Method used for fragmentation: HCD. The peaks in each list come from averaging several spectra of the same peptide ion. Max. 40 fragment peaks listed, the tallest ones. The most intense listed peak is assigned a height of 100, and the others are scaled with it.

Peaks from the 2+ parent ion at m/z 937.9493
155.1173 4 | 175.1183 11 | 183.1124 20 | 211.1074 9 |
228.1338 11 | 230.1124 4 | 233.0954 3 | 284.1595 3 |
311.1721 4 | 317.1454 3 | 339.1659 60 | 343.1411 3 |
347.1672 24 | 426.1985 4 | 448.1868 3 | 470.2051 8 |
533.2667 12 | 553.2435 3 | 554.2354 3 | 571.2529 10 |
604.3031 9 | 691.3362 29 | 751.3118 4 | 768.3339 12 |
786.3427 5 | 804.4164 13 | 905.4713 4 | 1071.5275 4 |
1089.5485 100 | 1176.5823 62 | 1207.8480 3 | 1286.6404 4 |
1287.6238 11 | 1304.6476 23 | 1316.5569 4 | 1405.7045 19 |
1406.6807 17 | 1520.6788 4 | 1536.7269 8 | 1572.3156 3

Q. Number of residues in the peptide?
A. Residue count: 18.

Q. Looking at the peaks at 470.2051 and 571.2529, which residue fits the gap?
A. The match is threonine (T): gap 101.0478, residue mass 101.0477.

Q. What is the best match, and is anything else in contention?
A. D(-18.01)IQMTQSPSTLSASVGDR - 0.99

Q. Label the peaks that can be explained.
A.
175.1183  y1+
183.1124  a2+
211.1074  b2+
230.1124  int(TQ)
233.0954  int(MT)
311.1721  a3+
317.1454  int(TQS)
339.1659  b3+
347.1672  y3+
448.1868  int(MTQS)
470.2051  b4+
533.2667  y5+
553.2435  b5-H2O+
571.2529  b5+
604.3031  y6+
691.3362  y7+
768.3339  b7-H2O+
786.3427  b7+
804.4164  y8+
905.4713  y9+
1089.5485  y11+
1176.5823  y12+
1286.6404  y13-H2O+
1287.6238  y13-NH3+
1304.6476  y13+
1536.7269  y15+

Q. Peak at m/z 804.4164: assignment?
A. The peak at m/z 804.4164 is y8+: the last 8 residues (LSASVGDR), charge 1+.

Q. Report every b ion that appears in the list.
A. b2, b3, b4, b5 and b7.